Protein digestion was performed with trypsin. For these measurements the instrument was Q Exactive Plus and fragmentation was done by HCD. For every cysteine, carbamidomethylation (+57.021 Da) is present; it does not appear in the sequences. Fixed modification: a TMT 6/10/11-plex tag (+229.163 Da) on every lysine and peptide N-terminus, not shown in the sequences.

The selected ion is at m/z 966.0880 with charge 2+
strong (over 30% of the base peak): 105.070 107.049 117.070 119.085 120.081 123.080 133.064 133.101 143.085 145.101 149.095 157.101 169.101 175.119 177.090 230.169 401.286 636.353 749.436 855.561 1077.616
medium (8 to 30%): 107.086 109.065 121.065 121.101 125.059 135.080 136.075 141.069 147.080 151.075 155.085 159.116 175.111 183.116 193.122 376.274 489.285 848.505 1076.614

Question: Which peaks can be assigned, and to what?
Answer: y1 175.12, y3 401.29, y7 855.56, b3 489.29, b4 636.35, b5 749.44, b6 848.51, b8 1076.61, imm F 120.08, intact tag 230.17

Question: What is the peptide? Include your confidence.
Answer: TGTFIVIDILIDIIR (0.99)

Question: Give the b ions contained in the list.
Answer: b3, b4, b5, b6 and b8.